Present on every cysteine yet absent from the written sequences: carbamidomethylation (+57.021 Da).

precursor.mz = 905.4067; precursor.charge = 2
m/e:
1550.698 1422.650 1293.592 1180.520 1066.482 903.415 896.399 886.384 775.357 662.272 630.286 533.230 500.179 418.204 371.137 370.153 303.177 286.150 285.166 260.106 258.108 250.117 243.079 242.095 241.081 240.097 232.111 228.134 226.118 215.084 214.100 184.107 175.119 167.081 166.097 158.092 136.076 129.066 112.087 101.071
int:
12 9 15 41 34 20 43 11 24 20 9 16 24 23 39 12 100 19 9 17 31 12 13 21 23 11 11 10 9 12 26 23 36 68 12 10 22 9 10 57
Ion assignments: 101.071 is a1, 112.087 is imm(R-NH3), 136.076 is imm(Y), 158.092 is y1-NH3, 175.119 is y1, 228.134 is internal LN, 232.111 is a2, 240.097 is internal QE-H2O, 242.095 is b2-H2O, 243.079 is b2-NH3, 258.108 is internal QE, 260.106 is b2, 285.166 is y2-H2O, 286.150 is y2-NH3, 303.177 is y2, 370.153 is b3-H2O, 371.137 is b3-NH3, 418.204 is y3, 500.179 is b4-NH3, 533.230 is y4, 630.286 is b5, 662.272 is y5, 775.357 is y6, 886.384 is y7-NH3, 896.399 is precursor-H2O^2, 903.415 is y7, 1066.482 is y8, 1180.520 is y9, 1422.650 is y11, 1550.698 is y12
Match: QMQELNYQLEDDQR, 99%
Chemical formula: C74H116N22O29S | Theoretical neutral mass: 1808.7999 Da | Precursor error: -0.6 ppm | Explained intensity: 77% | Cleavages seen: 11 of 13 | Measured neutral mass: 1808.799 Da | Stretches of unproven order: Q1-M2, E4-L5

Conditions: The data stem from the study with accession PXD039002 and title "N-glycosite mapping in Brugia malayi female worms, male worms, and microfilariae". The specimen is from Brugia malayi. The sample: material: whole worms; time: adult male; treatment: PNGase F deglycosylation in 18O water; extract: total tryptic peptides (no enrichment). Protease: trypsin. The mass spectrometer was Q Exactive.